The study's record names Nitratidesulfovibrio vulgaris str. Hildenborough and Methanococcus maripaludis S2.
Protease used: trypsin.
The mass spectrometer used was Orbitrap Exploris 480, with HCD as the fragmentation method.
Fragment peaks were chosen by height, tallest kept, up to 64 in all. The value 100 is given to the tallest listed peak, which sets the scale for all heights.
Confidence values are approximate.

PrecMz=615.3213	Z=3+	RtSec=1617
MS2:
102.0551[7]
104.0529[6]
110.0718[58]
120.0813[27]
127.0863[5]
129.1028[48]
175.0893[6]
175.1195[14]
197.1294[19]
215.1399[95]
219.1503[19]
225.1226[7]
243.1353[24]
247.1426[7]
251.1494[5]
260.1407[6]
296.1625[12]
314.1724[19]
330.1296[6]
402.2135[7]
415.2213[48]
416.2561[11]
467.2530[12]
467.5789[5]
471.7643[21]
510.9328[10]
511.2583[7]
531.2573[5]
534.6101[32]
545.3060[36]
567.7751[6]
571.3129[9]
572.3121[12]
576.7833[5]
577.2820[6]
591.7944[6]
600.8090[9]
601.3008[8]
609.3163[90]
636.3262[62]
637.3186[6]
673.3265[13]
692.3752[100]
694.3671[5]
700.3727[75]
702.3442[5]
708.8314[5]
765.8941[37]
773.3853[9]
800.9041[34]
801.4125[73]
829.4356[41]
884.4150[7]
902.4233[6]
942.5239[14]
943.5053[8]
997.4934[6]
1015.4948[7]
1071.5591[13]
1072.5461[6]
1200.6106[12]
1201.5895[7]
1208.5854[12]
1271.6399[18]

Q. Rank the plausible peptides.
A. {"EIAMKAEELHFELQR": "99%"}

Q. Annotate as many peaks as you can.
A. y1+ = 175.1195, y4+ = 545.3060, y5+ = 692.3752, y6+ = 829.4356, y6++ = 415.2213, y7+ = 942.5239, y7++ = 471.7643, y8+ = 1071.5591, y9+ = 1200.6106, y9++ = 600.8090, y10+ = 1271.6399, y10++ = 636.3262, y11++ = 700.3727, y12++ = 765.8941, y12+++ = 510.9328, y13++ = 801.4125, y13+++ = 534.6101, b2+ = 243.1353, b3+ = 314.1724, b7+ = 773.3853, b8+ = 902.4233, y9-H2O++ = 591.7944, b2-H2O+ = 225.1226, b3-H2O+ = 296.1625, b8-H2O+ = 884.4150, a1+ = 102.0551, a2+ = 215.1399, prec-H2O+++ = 609.3163, internal LH = 251.1494, internal AEE = 330.1296, imm M = 104.0529, imm H = 110.0718, imm F = 120.0813